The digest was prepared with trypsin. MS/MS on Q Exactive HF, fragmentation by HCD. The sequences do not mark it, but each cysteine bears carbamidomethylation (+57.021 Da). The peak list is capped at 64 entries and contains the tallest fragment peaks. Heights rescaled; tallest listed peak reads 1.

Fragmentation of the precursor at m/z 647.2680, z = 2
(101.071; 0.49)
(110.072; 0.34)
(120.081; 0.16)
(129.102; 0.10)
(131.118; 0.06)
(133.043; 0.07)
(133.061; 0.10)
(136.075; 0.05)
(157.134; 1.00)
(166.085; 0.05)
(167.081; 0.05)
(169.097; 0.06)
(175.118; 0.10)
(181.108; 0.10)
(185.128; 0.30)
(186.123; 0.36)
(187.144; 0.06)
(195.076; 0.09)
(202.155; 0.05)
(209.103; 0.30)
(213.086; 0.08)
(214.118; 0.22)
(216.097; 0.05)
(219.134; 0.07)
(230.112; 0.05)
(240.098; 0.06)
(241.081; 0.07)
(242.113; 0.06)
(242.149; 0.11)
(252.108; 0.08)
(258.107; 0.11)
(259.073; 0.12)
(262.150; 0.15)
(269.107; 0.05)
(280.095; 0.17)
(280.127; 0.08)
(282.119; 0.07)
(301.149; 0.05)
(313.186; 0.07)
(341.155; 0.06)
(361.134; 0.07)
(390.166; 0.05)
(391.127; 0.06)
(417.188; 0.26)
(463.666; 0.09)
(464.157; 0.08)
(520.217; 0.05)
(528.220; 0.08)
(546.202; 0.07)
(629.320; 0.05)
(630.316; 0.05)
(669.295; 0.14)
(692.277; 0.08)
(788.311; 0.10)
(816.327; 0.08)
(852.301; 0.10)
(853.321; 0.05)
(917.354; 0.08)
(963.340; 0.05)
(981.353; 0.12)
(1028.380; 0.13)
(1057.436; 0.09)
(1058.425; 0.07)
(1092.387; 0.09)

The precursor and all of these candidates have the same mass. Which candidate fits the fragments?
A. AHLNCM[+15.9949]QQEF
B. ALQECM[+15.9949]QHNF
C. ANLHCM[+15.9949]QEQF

Best fit: B
Matched ions (b and y): 2 for A, 8 for B and 1 for C.

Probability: 99%
Explained peaks: 166.085 = y1 +F | 280.127 = y2 +N | 417.188 = y3 +H | 692.277 = y5 +M[+15.9949]Q | 852.301 = y6 +C | 981.353 = y7 +E | 185.128 = b2 +AL | 313.186 = b3 +Q | 528.220 = y4-NH3 | 788.311 = y6-CH4SO | 917.354 = y7-CH4SO | 963.340 = y7-H2O | 1092.387 = y8-NH3 | 546.202 = y8-H2O(2+) | 157.134 = a2 | 101.071 = immonium Q | 110.072 = immonium H | 120.081 = immonium F | 133.043 = immonium C(cam)